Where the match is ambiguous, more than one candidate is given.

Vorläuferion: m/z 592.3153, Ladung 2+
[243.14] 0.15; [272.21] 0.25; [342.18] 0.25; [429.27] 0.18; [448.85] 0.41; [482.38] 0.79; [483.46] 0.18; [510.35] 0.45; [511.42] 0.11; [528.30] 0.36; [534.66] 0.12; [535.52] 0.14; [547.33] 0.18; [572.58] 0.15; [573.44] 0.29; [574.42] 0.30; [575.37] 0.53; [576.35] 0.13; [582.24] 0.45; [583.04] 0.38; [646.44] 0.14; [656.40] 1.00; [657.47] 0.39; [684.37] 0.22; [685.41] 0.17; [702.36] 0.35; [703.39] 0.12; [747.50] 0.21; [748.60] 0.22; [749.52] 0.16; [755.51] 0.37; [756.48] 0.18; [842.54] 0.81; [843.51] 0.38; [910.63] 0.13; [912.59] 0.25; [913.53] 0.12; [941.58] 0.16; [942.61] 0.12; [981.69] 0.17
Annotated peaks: 272.21 y2; 482.38 y4; 656.40 y5; 755.51 y6; 842.54 y7; 941.58 y8; 535.52 y9 2+; 243.14 b3; 342.18 b4; 429.27 b5; 528.30 b6; 702.36 b7; 912.59 b9; 510.35 b6-H2O; 684.37 b7-H2O; 483.46 y4 13C; 511.42 b6-H2O 13C; 657.47 y5 13C; 703.39 b7 13C; 756.48 y6 13C; 843.51 y7 13C; 913.53 b9 13C; 942.61 y8 13C
Assignment: GGQVSVC[+71.0371]PLPR - high, 90%
Modified residues: propionamide on C7 | Chemical formula: C50H86N16O15S | Calculated mass: 1182.6179 Da | Intensity explained: 64% | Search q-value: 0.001 | Precursor neutral mass: 1182.616 Da

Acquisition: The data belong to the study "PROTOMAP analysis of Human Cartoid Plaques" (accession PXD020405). Taxon: Homo sapiens. Conditions of this sample: material: carotid atherosclerotic plaque tissue; clinical group: carotid atherosclerosis; method: SDS-PAGE in-gel tryptic digest, label-free LC-MS/MS; fraction: gel band 3. Protease for the digest: trypsin. Fragmentation was done with CID. Fragment tolerance: 0.5 m/z.